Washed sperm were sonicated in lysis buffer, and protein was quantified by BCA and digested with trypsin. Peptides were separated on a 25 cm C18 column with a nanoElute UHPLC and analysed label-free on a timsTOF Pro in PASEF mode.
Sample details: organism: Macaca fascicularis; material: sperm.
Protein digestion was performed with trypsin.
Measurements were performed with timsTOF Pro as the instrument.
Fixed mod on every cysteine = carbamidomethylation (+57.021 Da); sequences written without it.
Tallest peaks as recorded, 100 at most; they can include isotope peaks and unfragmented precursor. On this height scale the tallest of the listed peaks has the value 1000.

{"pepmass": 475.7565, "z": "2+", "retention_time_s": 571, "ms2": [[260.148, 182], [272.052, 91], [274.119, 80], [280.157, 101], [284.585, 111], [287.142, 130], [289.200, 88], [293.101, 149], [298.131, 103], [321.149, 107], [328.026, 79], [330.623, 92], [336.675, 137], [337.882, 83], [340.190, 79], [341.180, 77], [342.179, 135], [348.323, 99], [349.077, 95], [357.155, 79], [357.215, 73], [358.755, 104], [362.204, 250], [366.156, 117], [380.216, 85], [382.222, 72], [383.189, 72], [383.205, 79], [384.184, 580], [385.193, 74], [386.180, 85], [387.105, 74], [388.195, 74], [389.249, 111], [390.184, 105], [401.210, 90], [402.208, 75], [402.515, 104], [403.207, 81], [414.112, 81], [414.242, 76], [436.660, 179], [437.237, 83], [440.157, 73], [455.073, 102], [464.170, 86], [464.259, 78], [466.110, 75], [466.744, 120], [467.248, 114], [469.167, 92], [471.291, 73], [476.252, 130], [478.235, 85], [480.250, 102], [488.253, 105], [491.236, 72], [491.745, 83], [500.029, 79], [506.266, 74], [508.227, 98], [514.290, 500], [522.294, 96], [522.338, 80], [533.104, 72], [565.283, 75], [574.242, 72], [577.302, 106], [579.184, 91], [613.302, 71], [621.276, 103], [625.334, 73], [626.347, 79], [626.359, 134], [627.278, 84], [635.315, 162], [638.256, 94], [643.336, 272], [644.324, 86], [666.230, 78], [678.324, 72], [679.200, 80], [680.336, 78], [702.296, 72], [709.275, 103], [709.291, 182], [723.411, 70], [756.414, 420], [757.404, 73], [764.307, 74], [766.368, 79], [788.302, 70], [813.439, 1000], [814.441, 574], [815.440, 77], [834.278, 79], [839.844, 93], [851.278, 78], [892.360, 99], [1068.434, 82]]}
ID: HGIEIPER [90%]
Calculated monoisotopic mass: 949.4981 Da | Share of listed intensity explained: 31% | Cleavages seen: 5 of 7 | Precursor neutral mass: 949.498 Da | Specificity: one end was not made by the enzyme
Peak assignments: y3-H2O+ at 383.205, y3-NH3+ at 384.184, y3+ at 401.210, precursor-H2O++ at 466.744, precursor-H2O++ M+1 at 467.248, y4+ at 514.290, y5+ at 643.336, y6+ at 756.414, y7+ at 813.439, y7+ M+1 at 814.441, y7+ M+2 at 815.440